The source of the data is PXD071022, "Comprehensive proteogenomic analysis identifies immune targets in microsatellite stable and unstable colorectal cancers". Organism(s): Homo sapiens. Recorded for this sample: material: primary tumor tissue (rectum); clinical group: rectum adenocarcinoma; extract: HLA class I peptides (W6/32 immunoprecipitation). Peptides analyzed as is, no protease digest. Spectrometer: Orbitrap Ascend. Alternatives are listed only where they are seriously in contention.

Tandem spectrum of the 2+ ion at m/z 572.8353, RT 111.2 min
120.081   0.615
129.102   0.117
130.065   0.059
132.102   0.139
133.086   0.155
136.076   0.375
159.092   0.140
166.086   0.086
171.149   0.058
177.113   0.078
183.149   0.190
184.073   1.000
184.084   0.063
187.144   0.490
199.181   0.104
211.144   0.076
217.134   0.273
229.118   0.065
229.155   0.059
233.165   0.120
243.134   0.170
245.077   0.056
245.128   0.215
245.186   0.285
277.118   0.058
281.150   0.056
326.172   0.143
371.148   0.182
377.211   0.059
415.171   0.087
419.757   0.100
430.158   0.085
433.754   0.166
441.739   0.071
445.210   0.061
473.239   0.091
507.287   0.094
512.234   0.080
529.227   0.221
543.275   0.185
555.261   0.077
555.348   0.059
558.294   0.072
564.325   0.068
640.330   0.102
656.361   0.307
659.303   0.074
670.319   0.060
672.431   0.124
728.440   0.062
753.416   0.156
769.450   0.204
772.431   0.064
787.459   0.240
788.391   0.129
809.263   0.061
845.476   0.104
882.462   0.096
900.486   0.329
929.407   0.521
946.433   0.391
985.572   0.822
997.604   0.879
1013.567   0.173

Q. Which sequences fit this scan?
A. FPLDADKILL
Conf.: 99%

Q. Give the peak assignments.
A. 985.572 is a9+, 120.081 is immonium F, 900.486 is b8+, 245.186 is y2+, 217.134 is a2+, 787.459 is y7+, 245.128 is b2+, 769.450 is y7-H2O+, 1013.567 is b9+, 326.172 is int. PLD, 132.102 is y1+, 672.431 is y6+, 640.330 is int. PLDADK, 507.287 is b9++, 473.239 is b4+, 512.234 is int. PLDAD, 659.303 is b6+, 441.739 is b8-H2O++, 564.325 is prec-NH3++

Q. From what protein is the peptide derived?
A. Phospholipid-transporting ATPase IC (ATP8B1, O43520), residues 286 to 295.

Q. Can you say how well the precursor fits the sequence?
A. The mass error is +1.8 ppm, as the calculated m/z is 572.8343.

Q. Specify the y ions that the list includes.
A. y1, y2, y6 and y7.

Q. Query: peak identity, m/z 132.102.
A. Identity of m/z 132.102: y1+ - the last residue (L), charge 1+.